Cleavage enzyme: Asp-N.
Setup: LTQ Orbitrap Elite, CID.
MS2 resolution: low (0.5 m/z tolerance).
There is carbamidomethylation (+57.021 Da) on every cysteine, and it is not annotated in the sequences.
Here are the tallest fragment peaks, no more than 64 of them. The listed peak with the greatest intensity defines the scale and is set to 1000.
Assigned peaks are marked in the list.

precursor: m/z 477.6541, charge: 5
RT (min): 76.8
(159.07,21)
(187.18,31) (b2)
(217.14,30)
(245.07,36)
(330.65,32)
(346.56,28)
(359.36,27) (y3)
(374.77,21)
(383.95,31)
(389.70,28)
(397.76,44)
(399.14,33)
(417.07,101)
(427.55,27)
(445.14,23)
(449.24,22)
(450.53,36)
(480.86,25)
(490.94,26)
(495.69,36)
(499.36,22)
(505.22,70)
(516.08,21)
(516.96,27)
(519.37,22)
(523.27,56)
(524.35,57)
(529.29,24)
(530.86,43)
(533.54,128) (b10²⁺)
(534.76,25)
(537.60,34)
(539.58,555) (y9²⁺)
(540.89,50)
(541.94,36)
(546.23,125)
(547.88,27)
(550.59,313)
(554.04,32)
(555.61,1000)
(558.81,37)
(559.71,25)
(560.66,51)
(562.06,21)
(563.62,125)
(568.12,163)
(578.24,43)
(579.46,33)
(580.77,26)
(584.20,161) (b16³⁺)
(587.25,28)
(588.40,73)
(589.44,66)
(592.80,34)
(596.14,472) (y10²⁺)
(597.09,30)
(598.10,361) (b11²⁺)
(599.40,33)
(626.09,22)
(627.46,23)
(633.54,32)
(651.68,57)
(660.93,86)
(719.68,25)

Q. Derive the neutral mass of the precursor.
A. Take the m/z, subtract 1.00728, multiply what remains by 5, and you get 2383.234 Da.

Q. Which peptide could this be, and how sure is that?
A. {"DATGPKHINMEISRAQFEKLV": "99%"}